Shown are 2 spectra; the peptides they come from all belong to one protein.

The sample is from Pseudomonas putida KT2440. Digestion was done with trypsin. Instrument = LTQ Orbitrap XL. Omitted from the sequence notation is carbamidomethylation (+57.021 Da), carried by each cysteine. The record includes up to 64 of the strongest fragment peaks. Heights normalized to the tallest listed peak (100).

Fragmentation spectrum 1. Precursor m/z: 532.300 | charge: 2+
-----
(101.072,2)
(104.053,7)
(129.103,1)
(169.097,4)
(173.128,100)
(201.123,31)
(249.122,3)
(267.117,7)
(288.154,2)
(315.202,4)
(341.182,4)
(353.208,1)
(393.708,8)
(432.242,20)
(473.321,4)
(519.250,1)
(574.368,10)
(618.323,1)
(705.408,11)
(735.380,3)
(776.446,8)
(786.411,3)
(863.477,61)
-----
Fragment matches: 173.13 [a2+], 863.48 [y8+], 201.12 [b2+], 432.24 [y8++], 705.41 [y6+], 574.37 [y5+], 776.45 [y7+], 104.05 [imm M], 473.32 [y4+], 341.18 [b4-H2O+], 288.15 [b3+], 353.21 [y6++], 129.10 [y1-H2O+]
Candidates, best first:
* TVSAMTGLRK [almost certain, 99%]

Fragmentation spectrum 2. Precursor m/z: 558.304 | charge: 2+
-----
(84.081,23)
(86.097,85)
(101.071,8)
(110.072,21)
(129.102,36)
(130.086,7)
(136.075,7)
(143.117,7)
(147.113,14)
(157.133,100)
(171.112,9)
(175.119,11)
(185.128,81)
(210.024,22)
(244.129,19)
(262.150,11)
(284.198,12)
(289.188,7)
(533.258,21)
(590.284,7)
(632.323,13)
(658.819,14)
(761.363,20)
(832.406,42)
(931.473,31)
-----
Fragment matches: 157.13 [a2+], 86.10 [imm L/I], 185.13 [b2+], 832.41 [y8+], 129.10 [y1-H2O+], 931.47 [y9+], 84.08 [imm K-NH3], 533.26 [y5+], 761.36 [y7+], 147.11 [y1+], 632.32 [y6+], 284.20 [b3+], 171.11 [VA internal], 130.09 [y1-NH3+], 143.12 [VA-CO internal], 289.19 [y3+]
Candidates, best first:
* AIVAEVN[+0.9840]EAAK [highly likely, 85%]

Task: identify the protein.
Large ribosomal subunit protein uL10 (rplJ, Q88QP3).

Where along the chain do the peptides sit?
AIVAEVNEAAK (10-20), TVSAMTGLRK (34-43).

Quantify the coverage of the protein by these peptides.
Covered residues: 21/166 (13%).